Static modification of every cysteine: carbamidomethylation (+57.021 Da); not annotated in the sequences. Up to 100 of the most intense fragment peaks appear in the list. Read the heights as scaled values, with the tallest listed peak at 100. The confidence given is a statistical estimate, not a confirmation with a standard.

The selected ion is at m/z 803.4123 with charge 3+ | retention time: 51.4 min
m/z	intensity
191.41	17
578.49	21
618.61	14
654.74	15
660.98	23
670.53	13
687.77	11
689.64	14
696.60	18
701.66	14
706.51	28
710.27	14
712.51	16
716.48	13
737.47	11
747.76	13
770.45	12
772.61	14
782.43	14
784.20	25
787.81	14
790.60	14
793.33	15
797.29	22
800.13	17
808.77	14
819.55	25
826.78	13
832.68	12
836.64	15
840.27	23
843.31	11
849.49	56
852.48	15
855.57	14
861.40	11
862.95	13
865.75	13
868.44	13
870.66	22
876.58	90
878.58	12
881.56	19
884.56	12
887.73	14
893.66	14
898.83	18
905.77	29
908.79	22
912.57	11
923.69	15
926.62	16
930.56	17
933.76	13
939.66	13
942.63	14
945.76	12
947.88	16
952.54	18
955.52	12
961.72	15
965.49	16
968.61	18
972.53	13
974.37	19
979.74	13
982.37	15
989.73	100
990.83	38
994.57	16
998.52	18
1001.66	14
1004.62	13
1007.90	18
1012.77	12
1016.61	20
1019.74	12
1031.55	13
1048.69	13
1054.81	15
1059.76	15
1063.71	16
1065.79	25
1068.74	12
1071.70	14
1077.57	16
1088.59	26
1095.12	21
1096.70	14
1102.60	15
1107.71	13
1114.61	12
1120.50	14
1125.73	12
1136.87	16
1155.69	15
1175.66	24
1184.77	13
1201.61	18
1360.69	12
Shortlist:
1) AFSEDKLKEGQSVIGLQMGTNR, fairly confident
Elemental formula: C102H170N30O35S | Theoretical neutral mass: 2407.2166 Da | Mass error: -0.6 ppm | Cleavages seen: 8 of 21 | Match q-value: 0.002 | Precursor neutral mass: 2407.215 Da | Stretches of unproven order: A1-E9, G10-Q11, M18-R22
Labelled peaks:
- y5, 578.49
- b12++, 660.98
- y6, 706.51
- y7, 819.55
- y8, 876.58
- y9, 989.73
- y9 iso1, 990.83
- b9, 1048.69
- y10 or b10-NH3, 1088.59
- y11, 1175.66
- y13, 1360.69

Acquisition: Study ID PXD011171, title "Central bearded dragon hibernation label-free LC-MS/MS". Organism(s): Pogona vitticeps. Protein digestion was performed with trypsin. The measurements were made on Orbitrap Fusion Lumos. Low-resolution MS/MS; allow 0.5 m/z on fragment masses.